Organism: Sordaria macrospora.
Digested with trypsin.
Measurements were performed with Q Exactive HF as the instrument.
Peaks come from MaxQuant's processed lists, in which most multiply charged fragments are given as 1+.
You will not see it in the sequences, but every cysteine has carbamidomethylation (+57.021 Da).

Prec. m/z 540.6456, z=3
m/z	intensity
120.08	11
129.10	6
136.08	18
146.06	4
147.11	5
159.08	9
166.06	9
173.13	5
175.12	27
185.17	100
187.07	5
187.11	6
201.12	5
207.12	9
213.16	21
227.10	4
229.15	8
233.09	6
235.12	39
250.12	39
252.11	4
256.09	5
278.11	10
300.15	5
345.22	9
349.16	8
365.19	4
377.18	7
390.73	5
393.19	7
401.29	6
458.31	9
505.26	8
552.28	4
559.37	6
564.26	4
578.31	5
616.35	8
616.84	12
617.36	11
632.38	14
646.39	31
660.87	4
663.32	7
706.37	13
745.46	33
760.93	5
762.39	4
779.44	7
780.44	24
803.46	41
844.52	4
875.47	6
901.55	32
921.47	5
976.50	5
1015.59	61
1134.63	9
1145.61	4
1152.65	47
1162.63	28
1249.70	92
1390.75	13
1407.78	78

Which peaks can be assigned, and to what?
[(175.12, "y1 +R"), (345.22, "y3 +AV"), (458.31, "y4 +L"), (646.39, "y6 +ST"), (745.46, "y7 +V"), (844.52, "y8 +V"), (901.55, "y9 +G"), (1015.59, "y10 +N"), (1152.65, "y11 +H"), (1249.70, "y12 +P"), (660.87, "y13^2+ +A"), (1407.78, "y14 +S"), (760.93, "y15^2+ +I"), (213.16, "b2 +VI"), (875.47, "b9"), (1162.63, "b12 +VST"), (1134.63, "y11-H2O"), (616.35, "y12-H2O^2+"), (616.84, "y12-NH3^2+"), (1390.75, "y14-NH3"), (1145.61, "b12-NH3"), (185.17, "a2"), (159.08, "int. SA"), (173.13, "int. IS-CO"), (187.11, "int. VS"), (201.12, "int. IS"), (207.12, "int. PH-CO"), (235.12, "int. PH"), (252.11, "int. HN"), (349.16, "int. PHN"), (393.19, "int. SAPH"), (505.26, "int. PHNGV")]

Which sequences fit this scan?
1. VISAPHNGVVSTLAVR - 99%

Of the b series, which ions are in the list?
b2, b9 and b12.

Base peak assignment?
Peak at m/z 185.17, assigned a2: the first 2 residues (VI), charge 1+, minus CO.

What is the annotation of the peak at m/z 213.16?
m/z 213.16: b2, the first 2 residues (VI), charge 1+.